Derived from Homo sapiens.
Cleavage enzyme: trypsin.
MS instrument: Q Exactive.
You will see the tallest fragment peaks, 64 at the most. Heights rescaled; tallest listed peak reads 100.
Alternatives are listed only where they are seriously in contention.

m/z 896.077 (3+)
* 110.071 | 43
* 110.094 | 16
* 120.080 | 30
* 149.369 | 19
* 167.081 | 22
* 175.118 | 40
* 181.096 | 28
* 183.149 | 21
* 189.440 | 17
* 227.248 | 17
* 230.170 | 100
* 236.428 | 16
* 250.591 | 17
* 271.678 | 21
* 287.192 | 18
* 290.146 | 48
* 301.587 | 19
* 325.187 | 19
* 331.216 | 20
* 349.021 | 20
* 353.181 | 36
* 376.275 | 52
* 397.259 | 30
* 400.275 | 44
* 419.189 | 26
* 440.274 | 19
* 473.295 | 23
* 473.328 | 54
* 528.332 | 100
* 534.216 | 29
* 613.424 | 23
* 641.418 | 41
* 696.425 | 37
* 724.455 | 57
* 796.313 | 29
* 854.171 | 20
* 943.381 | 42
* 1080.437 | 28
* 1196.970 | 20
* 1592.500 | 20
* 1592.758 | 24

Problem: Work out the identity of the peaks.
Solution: 110.071 is imm H; 120.080 is imm F; 175.118 is y1; 230.170 is whole tag; 287.192 is b1; 290.146 is y2; 325.187 is int PGIG; 400.275 is b2; 419.189 is y3; 528.332 is b3; 534.216 is y4; 613.424 is a4; 641.418 is b4; 724.455 is b5-H3PO4; 796.313 is y6; 943.381 is y7; 1080.437 is y8

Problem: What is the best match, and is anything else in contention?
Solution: [+229.1629]-GLQLT[+79.9663]PGIGGM[+15.9949]QQHFFDDEDR (0.99)